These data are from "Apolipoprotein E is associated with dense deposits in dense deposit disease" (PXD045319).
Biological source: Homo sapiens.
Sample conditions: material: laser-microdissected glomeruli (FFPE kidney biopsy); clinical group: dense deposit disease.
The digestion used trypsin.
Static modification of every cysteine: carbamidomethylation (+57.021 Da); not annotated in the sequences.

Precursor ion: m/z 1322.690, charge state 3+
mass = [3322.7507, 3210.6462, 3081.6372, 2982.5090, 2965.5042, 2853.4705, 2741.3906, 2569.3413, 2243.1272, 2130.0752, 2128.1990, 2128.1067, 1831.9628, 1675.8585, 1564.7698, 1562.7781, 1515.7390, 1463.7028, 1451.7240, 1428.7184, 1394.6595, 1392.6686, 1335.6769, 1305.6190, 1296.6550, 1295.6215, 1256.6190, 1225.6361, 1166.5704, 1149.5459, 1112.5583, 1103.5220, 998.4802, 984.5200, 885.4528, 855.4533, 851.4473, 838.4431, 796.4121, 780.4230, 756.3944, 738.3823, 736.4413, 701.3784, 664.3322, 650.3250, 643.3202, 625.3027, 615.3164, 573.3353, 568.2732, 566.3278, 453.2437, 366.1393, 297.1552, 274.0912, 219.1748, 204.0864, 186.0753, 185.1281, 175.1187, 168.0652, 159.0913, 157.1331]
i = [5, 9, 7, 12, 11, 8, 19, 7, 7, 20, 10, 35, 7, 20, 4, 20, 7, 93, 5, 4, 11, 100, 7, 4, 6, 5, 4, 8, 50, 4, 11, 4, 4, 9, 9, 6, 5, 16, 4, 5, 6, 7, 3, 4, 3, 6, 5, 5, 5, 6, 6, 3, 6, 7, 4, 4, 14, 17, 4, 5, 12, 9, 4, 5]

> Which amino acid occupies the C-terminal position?
Arginine, written R.

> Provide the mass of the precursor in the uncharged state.
With 1.00728 as the proton mass, (m/z − 1.00728) × 3 = 3965.048 Da.

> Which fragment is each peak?
y(1) 175.1187 | y(5) 573.3353 | y(7) 838.4431 | y(8) 998.4802 | y(10) 1166.5704 | y(11) 1295.6215 | y(12) 1392.6686 | y(13) 1463.7028 | y(14) 1562.7781 | y(15) 1675.8585 | y(17) 1831.9628 | y(20) 2128.1067 | y(21) 2243.1272 | y(25) 2569.3413 | y(26)^2 1335.6769 | y(27) 2741.3906 | y(29) 2982.5090 | y(30) 3081.6372 | y(31) 3210.6462 | b(2) 185.1281 | b(6) 643.3202 | b(7) 756.3944 | b(8) 885.4528 | b(9) 984.5200 | b(10) 1112.5583 | b(11) 1225.6361 | y(10)-17 1149.5459 | y(29)-17 2965.5042 | b(6)-18 625.3027 | b(7)-18 738.3823 | a(2) 157.1331 | int. PAQ 297.1552 | int. PAQGV 453.2437 | int. PAQGVL 566.3278 | immonium W 159.0913

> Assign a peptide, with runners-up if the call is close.
#1 ALGQSWLEVQLATGGLVDPAQGVLVAPEPACHQGLLDR 0.99